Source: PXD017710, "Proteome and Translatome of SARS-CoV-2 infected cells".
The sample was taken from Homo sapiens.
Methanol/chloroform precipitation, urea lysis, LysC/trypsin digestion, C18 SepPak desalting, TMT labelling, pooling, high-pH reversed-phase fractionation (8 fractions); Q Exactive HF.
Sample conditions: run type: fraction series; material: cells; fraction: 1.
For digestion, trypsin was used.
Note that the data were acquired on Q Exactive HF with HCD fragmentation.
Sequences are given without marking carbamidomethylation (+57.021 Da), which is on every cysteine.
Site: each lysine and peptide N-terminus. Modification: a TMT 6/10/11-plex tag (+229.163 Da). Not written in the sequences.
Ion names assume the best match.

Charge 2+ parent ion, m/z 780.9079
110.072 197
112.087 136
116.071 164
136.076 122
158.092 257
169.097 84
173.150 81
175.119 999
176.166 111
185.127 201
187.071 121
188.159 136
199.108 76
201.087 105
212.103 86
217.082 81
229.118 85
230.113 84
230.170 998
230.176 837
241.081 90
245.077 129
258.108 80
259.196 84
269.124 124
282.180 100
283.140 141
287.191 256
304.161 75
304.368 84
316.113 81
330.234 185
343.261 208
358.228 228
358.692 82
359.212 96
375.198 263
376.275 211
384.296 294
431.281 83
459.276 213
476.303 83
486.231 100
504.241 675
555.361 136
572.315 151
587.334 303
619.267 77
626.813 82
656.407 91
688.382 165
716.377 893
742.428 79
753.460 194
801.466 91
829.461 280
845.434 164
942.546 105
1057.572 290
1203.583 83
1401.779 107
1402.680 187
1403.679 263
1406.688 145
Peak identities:
| m/z | ion |
|---|---|
| 112.087 | imm. R-NH3 |
| 158.092 | y1-NH3 |
| 175.119 | y1 |
| 201.087 | EA internal |
| 212.103 | TQ-H2O internal |
| 217.082 | DE-CO internal |
| 229.118 | LD internal |
| 230.113 | TQ internal |
| 230.170 | intact tag |
| 245.077 | DE internal |
| 258.108 | QQ[Deamidated] internal |
| 259.196 | a1 |
| 287.191 | b1 |
| 304.161 | y2 |
| 316.113 | DEA internal |
| 330.234 | a2 |
| 358.228 | b2 |
| 375.198 | y3 |
| 431.281 | a3 |
| 459.276 | b3 |
| 486.231 | y4-H2O |
| 504.241 | y4 |
| 587.334 | b4 |
| 619.267 | y5 |
| 688.382 | a5 |
| 716.377 | b5 |
| 801.466 | a6 |
| 829.461 | b6 |
| 845.434 | y7 |
| 942.546 | b7 |
| 1057.572 | b8 |
| 1203.583 | y10 |
Possible peptides: {"GATQQ[Deamidated]ILDEAER": "98%"}
Elemental formula: C62[13C]4H110N17[15N]O25; Calculated mass: 1559.7994 Da; Protein match: T-complex protein 1 subunit beta (CCT2, P78371); Position in protein: 377-388; Species: Homo sapiens; Order not fixed by the main ion series: none